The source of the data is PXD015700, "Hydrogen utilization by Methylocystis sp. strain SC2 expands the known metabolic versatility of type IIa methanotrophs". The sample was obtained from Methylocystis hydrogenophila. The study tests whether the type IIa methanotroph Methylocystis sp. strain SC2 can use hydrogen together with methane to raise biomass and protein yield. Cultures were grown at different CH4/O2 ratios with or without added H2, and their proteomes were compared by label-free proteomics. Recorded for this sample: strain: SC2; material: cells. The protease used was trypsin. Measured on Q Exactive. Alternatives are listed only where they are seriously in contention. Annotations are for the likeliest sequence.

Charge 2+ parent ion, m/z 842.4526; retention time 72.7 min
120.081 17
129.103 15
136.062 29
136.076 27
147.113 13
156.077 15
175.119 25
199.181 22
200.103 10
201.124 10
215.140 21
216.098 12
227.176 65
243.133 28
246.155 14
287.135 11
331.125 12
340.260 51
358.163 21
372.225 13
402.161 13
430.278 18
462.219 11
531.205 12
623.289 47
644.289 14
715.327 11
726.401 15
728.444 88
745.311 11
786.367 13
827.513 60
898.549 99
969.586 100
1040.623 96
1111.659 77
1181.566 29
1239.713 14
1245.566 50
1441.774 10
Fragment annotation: {"y1": 175.12, "internal QA": 200.10, "a2": 215.14, "internal SQ": 216.10, "b2": 243.13, "y2": 246.16, "internal SQA": 287.14, "internal DSQ": 331.13, "b3": 358.16, "internal DSQA": 402.16, "y4": 430.28, "b6": 644.29, "b7": 715.33, "y7": 728.44, "b8": 786.37, "y8": 827.51, "y9": 898.55, "y10": 969.59, "y11": 1040.62, "y12": 1111.66, "y13": 1239.71, "y15": 1441.77}
Best hit: LEDSQAAAAVGQIALAR [secure, 99%]
Formula: C71H122N22O25
Calculated mass: 1682.8951 Da
Share of listed intensity explained: 63%
Bond coverage: 12 of 16
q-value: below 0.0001
Observed mass: 1682.891 Da
Order not fixed by the main ion series: L1-E2, G11-I13, A14-L15